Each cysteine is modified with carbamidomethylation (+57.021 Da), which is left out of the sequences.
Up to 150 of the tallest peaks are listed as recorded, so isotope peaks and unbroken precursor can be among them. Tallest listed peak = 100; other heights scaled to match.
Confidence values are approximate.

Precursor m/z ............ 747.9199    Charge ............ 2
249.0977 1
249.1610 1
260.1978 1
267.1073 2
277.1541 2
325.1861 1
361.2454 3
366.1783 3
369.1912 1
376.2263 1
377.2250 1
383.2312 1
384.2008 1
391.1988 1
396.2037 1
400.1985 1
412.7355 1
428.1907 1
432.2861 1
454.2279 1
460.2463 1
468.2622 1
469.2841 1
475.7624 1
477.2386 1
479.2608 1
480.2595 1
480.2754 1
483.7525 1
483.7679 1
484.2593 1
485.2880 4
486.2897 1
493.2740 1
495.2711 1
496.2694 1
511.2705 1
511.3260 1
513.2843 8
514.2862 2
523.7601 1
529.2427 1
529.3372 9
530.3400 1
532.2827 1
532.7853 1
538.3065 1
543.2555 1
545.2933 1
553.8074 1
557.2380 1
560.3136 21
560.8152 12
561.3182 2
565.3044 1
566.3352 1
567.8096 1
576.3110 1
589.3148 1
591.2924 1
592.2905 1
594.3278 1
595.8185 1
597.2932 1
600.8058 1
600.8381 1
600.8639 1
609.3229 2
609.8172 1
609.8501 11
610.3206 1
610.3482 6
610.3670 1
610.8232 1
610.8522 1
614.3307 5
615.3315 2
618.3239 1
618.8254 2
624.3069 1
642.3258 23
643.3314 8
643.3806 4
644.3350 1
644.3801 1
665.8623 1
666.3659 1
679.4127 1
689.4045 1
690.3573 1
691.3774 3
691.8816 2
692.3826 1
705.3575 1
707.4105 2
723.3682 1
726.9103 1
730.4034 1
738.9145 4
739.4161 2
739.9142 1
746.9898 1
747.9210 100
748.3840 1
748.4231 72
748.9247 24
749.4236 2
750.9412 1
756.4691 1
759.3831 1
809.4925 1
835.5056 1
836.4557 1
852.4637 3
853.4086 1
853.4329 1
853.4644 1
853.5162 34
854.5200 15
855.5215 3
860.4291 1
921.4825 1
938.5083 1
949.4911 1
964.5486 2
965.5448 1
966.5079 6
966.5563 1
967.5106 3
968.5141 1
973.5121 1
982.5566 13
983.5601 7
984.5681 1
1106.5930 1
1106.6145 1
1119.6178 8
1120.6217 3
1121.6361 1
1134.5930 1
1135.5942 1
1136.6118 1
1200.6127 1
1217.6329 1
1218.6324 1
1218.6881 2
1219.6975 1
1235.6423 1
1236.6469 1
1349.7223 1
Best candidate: LYVHEPINPATLK
Match probability: 0.99
Chemical formula: C70H111N17O19 | Matched intensity: 94% | Order not shown by the fragments: L12-K13
Peak annotations:
* 249.10 = HE-H2O internal
* 249.16 = a2
* 260.20 = y2
* 267.11 = HE internal
* 277.15 = b2
* 325.19 = PIN internal
* 361.25 = y3
* 366.18 = VHE internal
* 376.23 = b3
* 383.23 = PATL internal
* 400.20 = YVH internal
* 432.29 = y4
* 454.23 = EPIN internal
* 483.75 = b8++
* 485.29 = a4
* 486.29 = a4 M+1
* 495.27 = b4-H2O
* 511.33 = y5-H2O
* 513.28 = b4
* 514.29 = b4 M+1
* 529.24 = YVHE internal
* 529.34 = y5
* 530.34 = y5 M+1
* 532.28 = b9++
* 532.79 = b9++ M+1
* 560.31 = y10++
* 560.82 = y10++ M+1
* 561.32 = y10++ M+2
* 567.81 = b10++
* 594.33 = PINPAT internal
* 600.84 = y11-H2O++
* 609.32 = b11-H2O++
* 609.82 = b11-NH3++
* 609.85 = y11++
* 610.32 = b11-NH3++ M+1
* 610.35 = y11++ M+1
* 610.82 = b11-NH3++ M+2
* 610.85 = y11++ M+2
* 614.33 = a5
* 615.33 = a5 M+1
* 618.32 = b11++
* 618.83 = b11++ M+1
* 624.31 = b5-H2O
* 642.33 = b5
* 643.33 = b5 M+1
* 643.38 = y6
* 644.34 = b5 M+2
* 644.38 = y6 M+1
* 665.86 = b12-H2O++
* 666.37 = b12-H2O++ M+1
* 691.38 = y12++
* 691.88 = y12++ M+1
* 692.38 = y12++ M+2
* 738.91 = p-H2O++
* 739.42 = p-H2O++ M+1
* 739.91 = p-H2O++ M+2
* 747.92 = p++
* 748.42 = p++ M+1
* 748.92 = p++ M+2
* 749.42 = p++ M+3
* 756.47 = y7
* 835.51 = y8-H2O
* 852.46 = b7
* 853.46 = b7 M+1
* 853.52 = y8
* 854.52 = y8 M+1
* 855.52 = y8 M+2
* 938.51 = a8
* 949.49 = b8-NH3
* 964.55 = y9-H2O
* 965.54 = y9-H2O M+1
* 966.51 = b8
* 966.56 = y9-H2O M+2
* 967.51 = b8 M+1
* 968.51 = b8 M+2
* 982.56 = y9
* 983.56 = y9 M+1
* 984.57 = y9 M+2
* 1119.62 = y10
* 1120.62 = y10 M+1
* 1134.59 = b10
* 1135.59 = b10 M+1
* 1217.63 = b11-H2O
* 1218.63 = b11-H2O M+1
* 1218.69 = y11
* 1219.70 = y11 M+1
* 1235.64 = b11
* 1236.65 = b11 M+1

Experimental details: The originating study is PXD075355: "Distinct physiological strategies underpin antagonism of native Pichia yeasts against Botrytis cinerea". Species listed for the study: Pichia kudriavzevii and Pichia kluyveri. Sample conditions: material: cells from culture; treatment: mono-culture. Peptides were produced with trypsin as the protease. The data come from timsTOF Pro.